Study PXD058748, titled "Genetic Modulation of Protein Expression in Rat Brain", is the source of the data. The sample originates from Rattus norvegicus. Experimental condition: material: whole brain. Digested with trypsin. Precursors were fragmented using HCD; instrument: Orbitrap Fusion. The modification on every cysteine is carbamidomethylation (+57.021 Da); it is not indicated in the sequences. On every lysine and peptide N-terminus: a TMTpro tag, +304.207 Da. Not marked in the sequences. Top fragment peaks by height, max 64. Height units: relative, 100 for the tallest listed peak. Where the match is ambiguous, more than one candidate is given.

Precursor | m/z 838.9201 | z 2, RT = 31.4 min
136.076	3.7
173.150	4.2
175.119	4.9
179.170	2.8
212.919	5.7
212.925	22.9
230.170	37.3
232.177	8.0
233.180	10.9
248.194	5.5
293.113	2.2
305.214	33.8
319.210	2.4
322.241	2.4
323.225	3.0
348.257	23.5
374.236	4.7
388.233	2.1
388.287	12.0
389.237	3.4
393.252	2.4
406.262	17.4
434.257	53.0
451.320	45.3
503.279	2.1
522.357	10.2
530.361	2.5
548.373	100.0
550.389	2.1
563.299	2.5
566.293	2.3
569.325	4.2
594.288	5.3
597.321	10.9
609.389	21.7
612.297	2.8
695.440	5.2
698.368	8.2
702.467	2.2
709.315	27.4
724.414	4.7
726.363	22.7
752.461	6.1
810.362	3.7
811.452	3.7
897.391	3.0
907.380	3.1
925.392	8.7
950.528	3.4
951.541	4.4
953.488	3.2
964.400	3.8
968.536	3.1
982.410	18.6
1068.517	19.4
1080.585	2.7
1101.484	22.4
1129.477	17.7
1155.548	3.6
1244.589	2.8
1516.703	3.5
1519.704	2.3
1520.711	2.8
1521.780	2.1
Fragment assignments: y1 +K = 451.320, y2 +P = 548.373, y3 +F = 695.440, y4 +G = 752.461, y6 +ES = 968.536, b1 +E = 434.257, b2 +C = 594.288, b3 +D = 709.315, b5 +ES = 925.392, b6 +G = 982.410, b7 +F = 1129.477, y2-H2O = 530.361, y6-H2O = 950.528, b5-H2O = 907.380, b6-H2O = 964.400, a1 = 406.262, a2 = 566.293, a5 = 897.391, a7 = 1101.484, whole tag = 305.214
Interpretation: ECDESGFPK
Conf.: fairly high, 90%
Alternative assignments: none
Molecular formula: C60[13C]14H115N13[15N]4O24S | Calculated monoisotopic mass: 1675.8373 Da | Error: -6.9 ppm | Intensity explained: 55% | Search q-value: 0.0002